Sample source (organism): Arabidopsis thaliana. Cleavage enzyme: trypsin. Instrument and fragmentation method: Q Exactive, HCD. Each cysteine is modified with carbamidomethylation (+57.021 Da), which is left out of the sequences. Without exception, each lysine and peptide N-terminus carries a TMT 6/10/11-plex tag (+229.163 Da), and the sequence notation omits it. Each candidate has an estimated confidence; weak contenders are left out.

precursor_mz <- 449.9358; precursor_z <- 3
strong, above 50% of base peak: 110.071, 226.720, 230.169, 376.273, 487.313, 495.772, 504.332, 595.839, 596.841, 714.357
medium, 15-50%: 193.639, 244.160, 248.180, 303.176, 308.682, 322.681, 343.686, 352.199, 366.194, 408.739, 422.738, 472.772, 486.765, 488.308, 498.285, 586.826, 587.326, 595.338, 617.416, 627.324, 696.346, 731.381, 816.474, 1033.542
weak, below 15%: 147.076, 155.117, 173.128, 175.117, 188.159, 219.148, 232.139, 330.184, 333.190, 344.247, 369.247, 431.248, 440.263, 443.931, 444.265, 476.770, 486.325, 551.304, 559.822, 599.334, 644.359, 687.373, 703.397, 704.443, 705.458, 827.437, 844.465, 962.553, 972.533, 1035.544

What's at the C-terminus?
The residue is lysine (K).

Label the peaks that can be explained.
376.273 y1 +K
504.332 y2 +Q
617.416 y3 +L
704.443 y4 +S
962.553 y6 +EE
193.639 b1^2+ +R
644.359 b3 +EE
322.681 b3^2+
731.381 b4 +S
366.194 b4^2+
844.465 b5 +L
422.738 b5^2+
972.533 b6 +Q
486.765 b6^2+
486.325 y2-H2O
244.160 y2-NH3^2+
816.474 y5-NH3
408.739 y5-NH3^2+
472.772 y6-H2O^2+
498.285 b2-NH3
627.324 b3-NH3
714.357 b4-NH3
827.437 b5-NH3
487.313 a2
703.397 a4
443.931 p-H2O^3+
444.265 p-NH3^3+
230.169 intact tag
488.308 a2 M+1
705.458 y4 M+1

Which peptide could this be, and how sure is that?
REESLQK (99%)

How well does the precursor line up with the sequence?
Error -5.0 ppm vs. calculated m/z 449.9381.